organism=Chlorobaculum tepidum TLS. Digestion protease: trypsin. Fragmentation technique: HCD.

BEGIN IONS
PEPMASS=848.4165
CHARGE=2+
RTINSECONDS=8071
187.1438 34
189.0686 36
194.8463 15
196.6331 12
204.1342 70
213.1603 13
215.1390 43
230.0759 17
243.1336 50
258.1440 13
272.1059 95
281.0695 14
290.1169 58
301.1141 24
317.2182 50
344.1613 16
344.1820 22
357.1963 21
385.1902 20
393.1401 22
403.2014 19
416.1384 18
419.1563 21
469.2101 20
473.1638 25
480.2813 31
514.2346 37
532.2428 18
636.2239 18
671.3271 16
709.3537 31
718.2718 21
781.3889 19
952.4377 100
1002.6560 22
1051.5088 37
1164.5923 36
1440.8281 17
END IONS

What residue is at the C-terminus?
Lysine, written K.

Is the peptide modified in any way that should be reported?
No, none to report.

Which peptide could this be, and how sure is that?
1. GMTIELVGDANDYIGK (prob. 99%)

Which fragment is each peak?
187.1438,internal TI-CO
189.0686,b2
204.1342,y2
213.1603,internal LV
215.1390,internal TI
230.0759,internal ND
243.1336,internal IE
272.1059,b3-H2O
290.1169,b3
301.1141,internal DAN
317.2182,y3
344.1820,internal TIE
385.1902,b4-H2O
393.1401,internal NDY
403.2014,b4
416.1384,internal DAND
480.2813,y4
514.2346,b5-H2O
532.2428,b5
709.3537,y6
952.4377,y9
1051.5088,y10
1164.5923,y11